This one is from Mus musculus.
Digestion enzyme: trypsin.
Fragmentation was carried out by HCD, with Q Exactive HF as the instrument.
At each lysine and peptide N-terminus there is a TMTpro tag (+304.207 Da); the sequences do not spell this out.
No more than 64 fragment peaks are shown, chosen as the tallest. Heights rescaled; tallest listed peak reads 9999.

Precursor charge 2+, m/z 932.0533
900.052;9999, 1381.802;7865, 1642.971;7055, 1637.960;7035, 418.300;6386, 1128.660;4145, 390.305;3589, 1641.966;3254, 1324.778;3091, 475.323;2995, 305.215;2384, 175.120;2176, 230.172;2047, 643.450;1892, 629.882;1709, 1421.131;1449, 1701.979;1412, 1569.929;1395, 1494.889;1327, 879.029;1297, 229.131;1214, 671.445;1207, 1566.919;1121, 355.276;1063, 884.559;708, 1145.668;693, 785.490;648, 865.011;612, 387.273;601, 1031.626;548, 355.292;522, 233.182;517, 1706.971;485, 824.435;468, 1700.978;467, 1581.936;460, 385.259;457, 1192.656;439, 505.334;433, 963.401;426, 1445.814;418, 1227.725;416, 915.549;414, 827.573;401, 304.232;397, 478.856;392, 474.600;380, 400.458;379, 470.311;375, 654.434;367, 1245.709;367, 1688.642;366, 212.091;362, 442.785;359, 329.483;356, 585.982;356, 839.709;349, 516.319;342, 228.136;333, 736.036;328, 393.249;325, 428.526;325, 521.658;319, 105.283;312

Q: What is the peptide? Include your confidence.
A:
#1 LGPVGGVFNLAM[Oxidation]VLR (0.99)

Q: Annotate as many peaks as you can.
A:
| m/z | ion |
|---|---|
| 175.120 | y1 |
| 305.215 | whole tag |
| 387.273 | y3 |
| 390.305 | a1 |
| 418.300 | b1 |
| 470.311 | y4-CH4SO |
| 475.323 | b2 |
| 643.450 | a4 |
| 654.434 | y6-CH4SO |
| 671.445 | b4 |
| 785.490 | b6 |
| 884.559 | b7 |
| 900.052 | precursor-CH4SO²⁺ |
| 915.549 | y8-CH4SO |
| 1031.626 | b8 |
| 1128.660 | y11-CH4SO |
| 1145.668 | b9 |
| 1192.656 | y11 |
| 1227.725 | y12-CH4SO |
| 1324.778 | y13-CH4SO |
| 1381.802 | y14-CH4SO |
| 1445.814 | y14 |

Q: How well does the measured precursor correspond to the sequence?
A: theoretical_mz=932.0459; error=+7.9 ppm.

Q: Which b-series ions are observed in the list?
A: b1, b2, b4, b6, b7, b8 and b9.